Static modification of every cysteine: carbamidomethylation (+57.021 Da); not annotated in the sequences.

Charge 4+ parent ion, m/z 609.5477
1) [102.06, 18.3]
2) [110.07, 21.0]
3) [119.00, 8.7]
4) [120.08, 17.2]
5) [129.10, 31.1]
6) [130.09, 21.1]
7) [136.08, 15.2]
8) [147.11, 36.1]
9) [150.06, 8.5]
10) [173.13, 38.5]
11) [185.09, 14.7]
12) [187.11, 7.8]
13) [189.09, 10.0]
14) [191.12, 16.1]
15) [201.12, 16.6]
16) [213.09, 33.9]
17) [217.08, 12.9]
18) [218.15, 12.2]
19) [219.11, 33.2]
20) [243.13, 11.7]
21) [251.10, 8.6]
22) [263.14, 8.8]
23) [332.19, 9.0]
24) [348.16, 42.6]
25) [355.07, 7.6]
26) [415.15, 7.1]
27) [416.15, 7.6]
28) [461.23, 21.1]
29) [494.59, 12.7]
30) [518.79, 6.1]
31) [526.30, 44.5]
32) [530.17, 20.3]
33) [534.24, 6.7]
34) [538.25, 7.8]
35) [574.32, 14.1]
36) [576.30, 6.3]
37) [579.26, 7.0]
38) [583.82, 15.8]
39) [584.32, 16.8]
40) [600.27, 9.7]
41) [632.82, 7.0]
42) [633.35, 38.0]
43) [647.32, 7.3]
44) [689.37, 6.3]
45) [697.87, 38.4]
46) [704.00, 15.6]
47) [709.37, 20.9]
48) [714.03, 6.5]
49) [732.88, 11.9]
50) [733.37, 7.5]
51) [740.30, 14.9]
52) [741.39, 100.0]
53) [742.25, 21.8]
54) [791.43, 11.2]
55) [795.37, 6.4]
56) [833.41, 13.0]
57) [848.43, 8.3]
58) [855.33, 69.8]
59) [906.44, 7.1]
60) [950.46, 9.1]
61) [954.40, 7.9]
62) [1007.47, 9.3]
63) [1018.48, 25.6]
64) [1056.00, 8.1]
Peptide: IPDPDSDDVSEVDARHIIENAK
Confidence in the match: high, 99%
Mods: none
Formula: C102H163N29O40
Explained intensity: 64%
Protein's organism: Homo sapiens
Precursor neutral mass: 2434.162 Da
Order not fixed by the main ion series: I1-D3, P4-D5, S6-D7, A14-I17
Fragment matches:
ion	m/z
immonium E	102.06
immonium H	110.07
y1-H2O	129.10
y1-NH3	130.09
y1	147.11
int(PD-CO)	185.09
int(VS)	187.11
int(SE-CO)	189.09
y2-NH3	201.12
int(PD)	213.09
int(SE)	217.08
y2	218.15
int(IE)	243.13
y3	332.19
int(DPDS)	415.15
y4	461.23
y13+++	494.59
y9++	526.30
int(PDSDD)	530.17
b5	538.25
y5	574.32
y10++	583.82
y10++ M+1	584.32
y11++	633.35
y12-NH3++	689.37
y12++	697.87
y19+++	704.00
y13-NH3++	732.88
b7	740.30
y13++	741.39
y15++	848.43
b8	855.33
b9	954.40

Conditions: This one is from Homo sapiens. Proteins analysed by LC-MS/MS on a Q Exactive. Proteolysis was carried out with trypsin. Fragmentation method: HCD.